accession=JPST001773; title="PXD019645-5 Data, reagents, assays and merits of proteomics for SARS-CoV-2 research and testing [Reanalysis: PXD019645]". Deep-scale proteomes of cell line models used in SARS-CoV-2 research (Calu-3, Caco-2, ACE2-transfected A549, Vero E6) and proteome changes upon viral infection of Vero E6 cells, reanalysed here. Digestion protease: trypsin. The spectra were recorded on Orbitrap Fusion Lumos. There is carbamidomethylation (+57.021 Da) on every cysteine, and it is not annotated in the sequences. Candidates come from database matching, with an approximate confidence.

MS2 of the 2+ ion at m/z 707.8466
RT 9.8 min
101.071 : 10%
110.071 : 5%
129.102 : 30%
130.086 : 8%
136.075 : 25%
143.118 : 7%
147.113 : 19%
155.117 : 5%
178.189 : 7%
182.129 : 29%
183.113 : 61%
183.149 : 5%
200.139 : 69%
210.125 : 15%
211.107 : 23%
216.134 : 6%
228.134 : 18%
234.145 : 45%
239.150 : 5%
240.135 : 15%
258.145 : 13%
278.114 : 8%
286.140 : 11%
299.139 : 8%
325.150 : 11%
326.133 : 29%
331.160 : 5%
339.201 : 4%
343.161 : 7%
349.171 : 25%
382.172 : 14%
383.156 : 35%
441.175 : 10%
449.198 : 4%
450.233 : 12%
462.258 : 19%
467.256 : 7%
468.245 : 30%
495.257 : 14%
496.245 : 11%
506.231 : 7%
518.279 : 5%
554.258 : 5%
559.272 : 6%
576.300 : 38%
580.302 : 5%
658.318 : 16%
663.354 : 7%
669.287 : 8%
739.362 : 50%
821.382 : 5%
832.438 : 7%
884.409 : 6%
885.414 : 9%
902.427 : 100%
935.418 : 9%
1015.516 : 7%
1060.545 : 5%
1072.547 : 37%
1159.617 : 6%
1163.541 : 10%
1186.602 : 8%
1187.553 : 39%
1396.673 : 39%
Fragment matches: {"147.113": "y1 +K", "234.145": "y2 +S", "349.171": "y3 +D", "462.258": "y4 +L", "576.300": "y5 +N", "739.362": "y6 +Y", "902.427": "y7 +Y", "1015.516": "y8 +I", "1187.553": "y10 +DG", "228.134": "b2 +QV", "343.161": "b3 +D", "129.102": "y1-H2O", "130.086": "y1-NH3", "216.134": "y2-H2O", "331.160": "y3-H2O", "559.272": "y5-NH3", "884.409": "y7-H2O", "210.125": "b2-H2O", "211.107": "b2-NH3", "325.150": "b3-H2O", "326.133": "b3-NH3", "382.172": "b4-H2O", "383.156": "b4-NH3", "495.257": "b5-H2O", "496.245": "b5-NH3", "658.318": "b6-H2O", "821.382": "b7-H2O", "935.418": "b8-H2O", "1163.541": "b10-H2O", "101.071": "a1", "200.139": "a2", "278.114": "internal YN", "286.140": "internal DGI", "441.175": "internal YYN", "554.258": "internal IYYN", "136.075": "immonium Y"}
Peptide call: QVDGIYYNLDSK
Confidence in the match: 99%
Runners-up: n/a
Modifications: none; Theoretical neutral mass: 1413.6776 Da; Backbone bonds with an ion: 10 of 11; Precursor neutral mass: 1413.679 Da